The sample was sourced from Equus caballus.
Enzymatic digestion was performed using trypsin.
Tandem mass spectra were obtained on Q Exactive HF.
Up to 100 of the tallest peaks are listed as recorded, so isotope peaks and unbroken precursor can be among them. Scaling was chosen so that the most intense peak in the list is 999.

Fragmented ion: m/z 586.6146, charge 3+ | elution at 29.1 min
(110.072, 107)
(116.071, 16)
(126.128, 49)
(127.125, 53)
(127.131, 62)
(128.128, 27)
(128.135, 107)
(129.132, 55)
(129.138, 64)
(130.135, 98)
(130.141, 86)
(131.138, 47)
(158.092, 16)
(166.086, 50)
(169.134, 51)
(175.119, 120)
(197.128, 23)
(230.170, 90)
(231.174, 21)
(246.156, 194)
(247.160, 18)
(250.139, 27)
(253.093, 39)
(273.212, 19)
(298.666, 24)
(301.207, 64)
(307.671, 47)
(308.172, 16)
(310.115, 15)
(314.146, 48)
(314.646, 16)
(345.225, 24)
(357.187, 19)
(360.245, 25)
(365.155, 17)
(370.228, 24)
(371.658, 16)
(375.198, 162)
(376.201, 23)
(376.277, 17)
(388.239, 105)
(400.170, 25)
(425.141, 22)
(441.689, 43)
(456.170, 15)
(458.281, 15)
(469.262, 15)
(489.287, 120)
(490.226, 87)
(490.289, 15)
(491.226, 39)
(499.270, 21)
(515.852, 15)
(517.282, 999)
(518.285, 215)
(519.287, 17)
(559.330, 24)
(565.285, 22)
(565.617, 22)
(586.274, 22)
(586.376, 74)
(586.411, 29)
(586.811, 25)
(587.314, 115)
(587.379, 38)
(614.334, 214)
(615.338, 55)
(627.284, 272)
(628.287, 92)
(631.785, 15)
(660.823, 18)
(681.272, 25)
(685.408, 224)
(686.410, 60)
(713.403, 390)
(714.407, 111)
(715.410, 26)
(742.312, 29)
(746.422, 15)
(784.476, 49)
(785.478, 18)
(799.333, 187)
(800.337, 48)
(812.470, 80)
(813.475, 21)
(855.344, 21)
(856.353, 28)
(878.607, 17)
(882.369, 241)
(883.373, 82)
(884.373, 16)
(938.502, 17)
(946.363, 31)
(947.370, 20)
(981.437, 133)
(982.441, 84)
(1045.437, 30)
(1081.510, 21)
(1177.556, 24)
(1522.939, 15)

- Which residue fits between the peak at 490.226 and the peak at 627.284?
  They sit 137.058 apart, and that matches histidine (H) (residue mass 137.059).

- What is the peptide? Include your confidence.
  [TMT6plex]-ASEPVVM[Oxidation]GDHDEAR (confidence 0.99)

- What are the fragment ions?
  110.072 → imm H
126.128 → tag reporter
127.125 → tag reporter
127.131 → tag reporter
128.128 → tag reporter
128.135 → tag reporter
129.132 → tag reporter
129.138 → tag reporter
130.135 → tag reporter
130.141 → tag reporter
131.138 → tag reporter
158.092 → y(1)-NH3
169.134 → int. PV-CO
175.119 → y(1)
197.128 → int. PV
230.170 → cleaved tag
231.174 → cleaved tag isotope
246.156 → y(2)
247.160 → y(2) isotope
253.093 → int. DH
273.212 → a(1)
301.207 → b(1)
310.115 → int. GDH
314.146 → y(5)(2+)
314.646 → y(5)(2+) isotope
357.187 → y(3)-H2O
360.245 → a(2)
370.228 → b(2)-H2O
371.658 → y(6)(2+)
375.198 → y(3)
376.201 → y(3) isotope
388.239 → b(2)
400.170 → y(7)(2+)
425.141 → int. GDHD
489.287 → a(3)
490.226 → y(4)
490.289 → a(3) isotope
491.226 → y(4) isotope
499.270 → b(3)-H2O
517.282 → b(3)
518.285 → b(3) isotope
519.287 → b(3) 2nd isotope
565.285 → p-CH4SO(3+)
565.617 → p-CH4SO(3+) isotope
614.334 → b(4)
615.338 → b(4) isotope
627.284 → y(5)
628.287 → y(5) isotope
685.408 → a(5)
686.410 → a(5) isotope
713.403 → b(5)
714.407 → b(5) isotope
715.410 → b(5) 2nd isotope
742.312 → y(6)
784.476 → a(6)
785.478 → a(6) isotope
799.333 → y(7)
800.337 → y(7) isotope
812.470 → b(6)
813.475 → b(6) isotope
882.369 → y(8)-CH4SO
883.373 → y(8)-CH4SO isotope
884.373 → y(8)-CH4SO 2nd isotope
946.363 → y(8)
947.370 → y(8) isotope
981.437 → y(9)-CH4SO
982.441 → y(9)-CH4SO isotope
1045.437 → y(9)
1177.556 → y(11)-CH4SO

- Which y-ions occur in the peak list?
  y1, y2, y3, y4, y5, y6, y7, y8 and y9.

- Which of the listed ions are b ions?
  b1, b2, b3, b4, b5 and b6.